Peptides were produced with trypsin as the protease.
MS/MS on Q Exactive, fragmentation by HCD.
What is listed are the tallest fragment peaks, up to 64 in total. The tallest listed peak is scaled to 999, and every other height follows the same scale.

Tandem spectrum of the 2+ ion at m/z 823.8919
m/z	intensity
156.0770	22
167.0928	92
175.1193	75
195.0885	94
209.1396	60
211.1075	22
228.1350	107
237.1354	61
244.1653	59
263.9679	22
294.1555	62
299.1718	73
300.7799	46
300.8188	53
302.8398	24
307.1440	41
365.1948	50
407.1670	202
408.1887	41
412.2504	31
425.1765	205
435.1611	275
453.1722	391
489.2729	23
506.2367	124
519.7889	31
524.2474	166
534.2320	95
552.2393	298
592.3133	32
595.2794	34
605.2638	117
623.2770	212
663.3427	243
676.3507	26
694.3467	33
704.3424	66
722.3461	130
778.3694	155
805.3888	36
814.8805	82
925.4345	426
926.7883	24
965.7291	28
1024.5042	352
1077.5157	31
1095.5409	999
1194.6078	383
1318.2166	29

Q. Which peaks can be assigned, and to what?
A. 1095.5409 [y10] | 925.4345 [y8] | 453.1722 [b4] | 1194.6078 [y11] | 1024.5042 [y9] | 552.2393 [b5] | 435.1611 [b4-H2O] | 663.3427 [y6] | 623.2770 [b6] | 425.1765 [a4] | 524.2474 [a5] | 778.3694 [y7] | 722.3461 [b7] | 605.2638 [b6-H2O] | 534.2320 [b5-H2O] | 195.0885 [internal-GH] | 167.0928 [internal-GH-CO] | 814.8805 [precursor-H2O(2+)] | 175.1193 [y1] | 704.3424 [b7-H2O] | 294.1555 [internal-GHV] | 237.1354 [internal-HV] | 209.1396 [internal-HV-CO] | 365.1948 [internal-GHVA] | 595.2794 [a6] | 694.3467 [a7]

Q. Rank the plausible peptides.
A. EEGHVAVFDATNTTR, probability 99%

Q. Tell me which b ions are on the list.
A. b4, b5, b6 and b7.